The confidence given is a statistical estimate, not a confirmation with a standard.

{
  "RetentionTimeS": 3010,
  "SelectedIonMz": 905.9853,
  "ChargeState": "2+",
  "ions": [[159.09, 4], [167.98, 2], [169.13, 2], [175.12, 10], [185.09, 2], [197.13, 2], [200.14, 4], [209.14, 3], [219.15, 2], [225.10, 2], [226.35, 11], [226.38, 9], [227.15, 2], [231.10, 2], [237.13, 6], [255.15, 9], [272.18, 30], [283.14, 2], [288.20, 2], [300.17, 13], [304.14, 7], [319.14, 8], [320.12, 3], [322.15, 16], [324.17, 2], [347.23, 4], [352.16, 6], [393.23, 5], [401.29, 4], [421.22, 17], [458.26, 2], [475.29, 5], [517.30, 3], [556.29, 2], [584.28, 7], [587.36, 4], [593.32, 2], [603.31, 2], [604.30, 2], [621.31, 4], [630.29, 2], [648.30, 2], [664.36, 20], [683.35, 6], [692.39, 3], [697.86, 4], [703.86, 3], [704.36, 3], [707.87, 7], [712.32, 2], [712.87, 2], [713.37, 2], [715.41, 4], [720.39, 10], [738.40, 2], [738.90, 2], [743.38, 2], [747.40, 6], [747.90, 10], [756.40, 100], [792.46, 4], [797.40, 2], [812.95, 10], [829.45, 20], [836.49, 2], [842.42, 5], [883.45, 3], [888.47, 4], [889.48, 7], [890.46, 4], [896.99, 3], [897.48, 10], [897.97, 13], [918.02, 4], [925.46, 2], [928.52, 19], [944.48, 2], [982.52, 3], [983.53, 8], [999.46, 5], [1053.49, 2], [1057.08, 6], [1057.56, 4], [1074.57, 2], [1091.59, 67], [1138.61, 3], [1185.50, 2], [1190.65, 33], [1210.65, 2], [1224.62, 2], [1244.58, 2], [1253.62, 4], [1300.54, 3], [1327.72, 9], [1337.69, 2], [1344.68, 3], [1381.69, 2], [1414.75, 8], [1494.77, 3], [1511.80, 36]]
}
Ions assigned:
175.12,y1 +R
288.20,y2 +L
401.29,y3 +I
587.36,y5 +GE
715.41,y6 +Q
829.45,y7 +N
928.52,y8 +V
1091.59,y9 +Y
1190.65,y10 +V
1327.72,y11 +H
664.36,y11++
1414.75,y12 +S
707.87,y12++
1511.80,y13 +P
756.40,y13++
812.95,y14++ +L
300.17,b2 +WL
621.31,b5 +PSH
720.39,b6 +V
883.45,b7 +Y
982.52,b8 +V
1224.62,b10 +NQ
1074.57,y9-NH3
1494.77,y13-NH3
747.40,y13-H2O++
747.90,y13-NH3++
603.31,b5-H2O
604.30,b10-NH3++
272.18,a2
593.32,a5
692.39,a6
896.99,precursor-H2O++
897.48,precursor-NH3++
185.09,internal PS
209.14,internal HV-CO
225.10,internal SH
237.13,internal HV
304.14,internal PSH-H2O
322.15,internal PSH
324.17,internal SHV
421.22,internal PSHV
584.28,internal PSHVY
683.35,internal PSHVYV
159.09,Imm-W
897.97,precursor-NH3++ 13C
Assignment: WLPSHVYVNQGEILR (firm, 99%)
Mods: none | Molecular formula: C84H127N23O22 | Matched intensity: 74% | Bond coverage: 13 of 14 | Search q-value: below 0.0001

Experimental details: Taxon: Homo sapiens. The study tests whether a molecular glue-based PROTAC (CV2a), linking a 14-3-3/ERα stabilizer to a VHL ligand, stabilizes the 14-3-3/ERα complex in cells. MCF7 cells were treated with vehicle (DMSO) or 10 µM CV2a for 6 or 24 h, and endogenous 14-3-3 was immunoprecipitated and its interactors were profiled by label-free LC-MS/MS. Experimental condition: strain: MCF7; material: cells; extract: pan-14-3-3 immunoprecipitation. Proteolysis was carried out with trypsin. Spectra from Orbitrap Exploris 480, fragmentation method HCD.